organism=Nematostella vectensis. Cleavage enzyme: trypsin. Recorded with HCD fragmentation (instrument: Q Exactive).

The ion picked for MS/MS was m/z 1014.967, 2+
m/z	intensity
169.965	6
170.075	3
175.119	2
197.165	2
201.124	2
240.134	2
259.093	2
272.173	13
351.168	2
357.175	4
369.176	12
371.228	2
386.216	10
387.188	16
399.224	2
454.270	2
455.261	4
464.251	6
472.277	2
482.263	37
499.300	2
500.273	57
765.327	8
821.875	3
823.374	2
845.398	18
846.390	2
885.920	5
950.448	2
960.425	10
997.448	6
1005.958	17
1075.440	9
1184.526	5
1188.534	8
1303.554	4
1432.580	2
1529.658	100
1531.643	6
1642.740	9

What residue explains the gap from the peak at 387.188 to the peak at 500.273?
Delta = 113.085; match: leucine or isoleucine (L/I) (residue mass 113.084).

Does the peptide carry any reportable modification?
Yes, this peptide carries carbamidomethylation on C12.

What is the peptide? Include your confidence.
EEKLPEDIDDGC[Carbamidomethyl]EINPR (0.99)

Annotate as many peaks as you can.
y1: 175.12
y2: 272.17
y3: 386.22
y4: 499.30
y7: 845.40
y8: 960.43
y9: 1075.44
y10: 1188.53
y11: 1303.55
y13: 1529.66
y13++: 765.33
y14: 1642.74
y14++: 821.88
y15++: 885.92
y16++: 950.45
b2: 259.09
b3: 387.19
b4: 500.27
b10: 1184.53
b3-H2O: 369.18
b4-H2O: 482.26
b7-H2O: 823.37
a4: 472.28
precursor-H2O++: 1005.96
int EIN: 357.18
int EKL: 371.23

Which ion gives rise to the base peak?
m/z 1529.658 is y13: the last 13 residues (PEDIDDGCEINPR), charge 1+.